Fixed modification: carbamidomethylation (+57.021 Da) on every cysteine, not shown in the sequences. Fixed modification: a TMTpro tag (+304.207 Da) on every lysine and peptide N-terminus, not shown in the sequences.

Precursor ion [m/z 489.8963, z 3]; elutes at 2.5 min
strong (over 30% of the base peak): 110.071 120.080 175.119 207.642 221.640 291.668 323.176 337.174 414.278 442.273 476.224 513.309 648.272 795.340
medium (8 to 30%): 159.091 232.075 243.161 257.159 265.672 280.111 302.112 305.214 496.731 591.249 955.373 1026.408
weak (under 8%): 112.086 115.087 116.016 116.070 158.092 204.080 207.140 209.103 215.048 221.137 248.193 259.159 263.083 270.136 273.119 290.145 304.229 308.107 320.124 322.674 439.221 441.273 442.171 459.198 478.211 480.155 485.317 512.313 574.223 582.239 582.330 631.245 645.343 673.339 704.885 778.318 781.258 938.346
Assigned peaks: {"110.071": "immonium H", "112.086": "immonium R-NH3", "120.080": "immonium F", "158.092": "y1-NH3+", "159.091": "immonium W", "175.119": "y1+", "204.080": "int. AC-CO", "221.640": "b1++", "232.075": "int. AC", "257.159": "b2++", "273.119": "y2-NH3+", "280.111": "int. CF-CO", "290.145": "y2+", "302.112": "int. DW", "305.214": "whole tag", "308.107": "int. CF", "320.124": "int. FGD", "337.174": "b3++", "414.278": "a1+", "439.221": "b5++", "442.273": "b1+", "459.198": "y3-NH3+", "476.224": "y3+", "480.155": "int. CFGD", "485.317": "a2+", "496.731": "b6++", "513.309": "b2+", "574.223": "y4-NH3+", "591.249": "y4+", "631.245": "y5-NH3+", "645.343": "a3+", "648.272": "y5+", "673.339": "b3+", "778.318": "y6-NH3+", "795.340": "y6+", "938.346": "y7-NH3+", "955.373": "y7+", "1026.408": "y8+"}
Candidates:
  HACFGDWDR, near certain, 99%
Mods: only the fixed ones
Chemical formula: C58[13C]7H91N17[15N]2O18S
Share of listed intensity explained: 76%
Cleavages seen: 8 of 8
Termini: one end was not made by the enzyme
Order not shown by the fragments: none

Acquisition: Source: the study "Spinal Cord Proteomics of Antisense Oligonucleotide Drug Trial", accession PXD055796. The specimen is from Homo sapiens. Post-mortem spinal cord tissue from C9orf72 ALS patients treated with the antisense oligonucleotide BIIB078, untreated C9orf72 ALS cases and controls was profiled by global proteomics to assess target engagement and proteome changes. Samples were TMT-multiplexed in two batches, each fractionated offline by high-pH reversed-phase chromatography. Conditions of this sample: run type: fraction series; material: spinal cord tissue; extract: high-pH reversed-phase peptide fraction; fraction: 62. Cleavage enzyme: trypsin. Instrument and fragmentation method: Orbitrap Astral, HCD.